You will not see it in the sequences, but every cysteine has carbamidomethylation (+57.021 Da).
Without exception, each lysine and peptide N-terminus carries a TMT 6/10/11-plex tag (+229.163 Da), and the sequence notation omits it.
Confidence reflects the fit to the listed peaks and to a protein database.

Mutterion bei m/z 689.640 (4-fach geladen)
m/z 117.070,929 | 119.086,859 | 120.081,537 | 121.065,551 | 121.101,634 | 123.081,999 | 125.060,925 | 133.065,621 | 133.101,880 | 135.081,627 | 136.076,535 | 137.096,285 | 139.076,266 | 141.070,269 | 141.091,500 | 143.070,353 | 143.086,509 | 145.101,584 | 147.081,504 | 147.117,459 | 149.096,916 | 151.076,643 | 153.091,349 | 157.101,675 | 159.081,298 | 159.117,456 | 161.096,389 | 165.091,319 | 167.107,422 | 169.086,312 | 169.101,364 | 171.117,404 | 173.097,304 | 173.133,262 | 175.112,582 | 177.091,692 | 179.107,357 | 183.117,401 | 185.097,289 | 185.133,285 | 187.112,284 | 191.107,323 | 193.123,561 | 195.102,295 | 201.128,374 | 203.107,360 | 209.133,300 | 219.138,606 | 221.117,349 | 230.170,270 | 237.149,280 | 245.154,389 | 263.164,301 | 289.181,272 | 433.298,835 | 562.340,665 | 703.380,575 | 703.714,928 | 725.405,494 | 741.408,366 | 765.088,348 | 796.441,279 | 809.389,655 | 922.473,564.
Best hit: EYTEGLLDNVTVLIGIAYEGK
Reliability: 0.90
Also possible: none
Modified residues: only the fixed ones | Intensity explained: 14% | Backbone bonds with an ion: 6 of 20 | Protein: 3'(2'),5'-bisphosphate nucleotidase 1 (Bpnt1, Q9Z0S1) | Order taken from the database: E1-G5, L7-I16, G20-K21
Interpreted peaks:
imm(Y)	136.08
tag ion	230.17
y_2	433.30
y_3	562.34
y_4	725.41
y_5	796.44
b_5	809.39
b_6	922.47

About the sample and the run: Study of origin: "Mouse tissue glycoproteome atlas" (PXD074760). Sample source (organism): Mus musculus. Conditions of this sample: strain: C57BL/6N; material: small intestine; extract: glycopeptide enriched (ZIC-HILIC); sex: 5 male and 5 female mice plus pooled reference in one TMT set. Digested with trypsin. The spectra come from Orbitrap Exploris 240, and fragmentation was by HCD.